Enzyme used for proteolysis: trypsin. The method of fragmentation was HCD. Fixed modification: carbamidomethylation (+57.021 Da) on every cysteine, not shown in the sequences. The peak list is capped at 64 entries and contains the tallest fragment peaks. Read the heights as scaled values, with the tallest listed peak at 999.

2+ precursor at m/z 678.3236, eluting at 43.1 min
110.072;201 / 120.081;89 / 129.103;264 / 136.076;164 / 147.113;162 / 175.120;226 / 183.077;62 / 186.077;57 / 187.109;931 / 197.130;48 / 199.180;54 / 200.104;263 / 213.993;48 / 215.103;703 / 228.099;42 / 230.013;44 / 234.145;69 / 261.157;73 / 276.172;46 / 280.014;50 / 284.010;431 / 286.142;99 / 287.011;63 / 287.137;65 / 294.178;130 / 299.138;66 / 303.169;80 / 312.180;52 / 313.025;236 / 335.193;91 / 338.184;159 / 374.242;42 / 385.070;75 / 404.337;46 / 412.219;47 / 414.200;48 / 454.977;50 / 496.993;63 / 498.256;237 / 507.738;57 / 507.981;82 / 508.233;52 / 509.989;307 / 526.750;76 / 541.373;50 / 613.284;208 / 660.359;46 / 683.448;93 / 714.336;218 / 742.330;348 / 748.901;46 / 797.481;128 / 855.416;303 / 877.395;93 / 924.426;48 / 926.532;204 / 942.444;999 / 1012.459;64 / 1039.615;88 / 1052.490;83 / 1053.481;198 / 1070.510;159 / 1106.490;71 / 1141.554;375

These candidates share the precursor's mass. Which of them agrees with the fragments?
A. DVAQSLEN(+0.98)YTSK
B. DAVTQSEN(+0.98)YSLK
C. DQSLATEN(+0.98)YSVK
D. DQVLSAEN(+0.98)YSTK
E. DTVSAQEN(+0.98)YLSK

Candidate A. b and y ions with a match: 13 for A, 3 for B, 1 for C, 5 for D and 2 for E.

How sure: 0.99
Labelled peaks: y1 at 147.113, y2 at 234.145, y3 at 335.193, y4 at 498.256, y5 at 613.284, y6 at 742.330, y7 at 855.416, y8 at 942.444, y9 at 1070.510, y10 at 1141.554, b2 at 215.103, b3 at 286.142, b4 at 414.200, y1-H2O at 129.103, y8-H2O at 924.426, y9-H2O at 1052.490, y9-NH3 at 1053.481, y9-H2O^2 at 526.750, a2 at 187.109, AQ internal at 200.104, AQS internal at 287.137, imm Y at 136.076